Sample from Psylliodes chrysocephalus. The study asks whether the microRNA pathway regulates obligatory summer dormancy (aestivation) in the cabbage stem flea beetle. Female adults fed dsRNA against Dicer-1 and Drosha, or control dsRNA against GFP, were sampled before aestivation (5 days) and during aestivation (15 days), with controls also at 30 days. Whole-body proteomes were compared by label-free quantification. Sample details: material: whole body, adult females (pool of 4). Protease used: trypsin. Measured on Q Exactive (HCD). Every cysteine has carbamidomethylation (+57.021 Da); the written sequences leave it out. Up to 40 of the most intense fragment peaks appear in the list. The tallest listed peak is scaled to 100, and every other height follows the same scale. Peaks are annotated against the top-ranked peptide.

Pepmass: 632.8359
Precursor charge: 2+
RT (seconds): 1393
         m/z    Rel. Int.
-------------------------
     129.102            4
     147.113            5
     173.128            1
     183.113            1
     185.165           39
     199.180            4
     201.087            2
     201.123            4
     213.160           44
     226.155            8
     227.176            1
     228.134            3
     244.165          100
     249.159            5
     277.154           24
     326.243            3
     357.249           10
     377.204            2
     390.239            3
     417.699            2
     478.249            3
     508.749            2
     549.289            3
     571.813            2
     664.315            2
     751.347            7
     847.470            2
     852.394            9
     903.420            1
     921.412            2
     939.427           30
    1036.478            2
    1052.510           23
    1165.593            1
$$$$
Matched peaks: 147.113: y1+ +K, 377.204: y3+ +TE, 478.249: y4+ +T, 549.289: y5+ +A, 664.315: y6+ +D, 751.347: y7+ +S, 852.394: y8+ +T, 939.427: y9+ +S, 1052.510: y10+ +I, 1165.593: y11+ +L, 213.160: b2+ +VL, 326.243: b3+ +I, 129.102: y1-H2O+, 417.699: y8-H2O++, 921.412: y9-H2O+, 185.165: a2+, 173.128: int. IS-CO, 183.113: int. IS-H2O, 199.180: int. LI-CO, 201.123: int. IS, 227.176: int. LI
Likeliest peptide: VLISTSDATTEK
Reliability: firm
Lower-ranked matches: nothing close
PTMs: none
Formula: C53H93N13O22
Monoisotopic mass: 1263.6558 Da
Cleavages seen: 10 of 11
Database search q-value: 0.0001
Taxon: Psylliodes chrysocephalus
Measured neutral mass: 1263.657 Da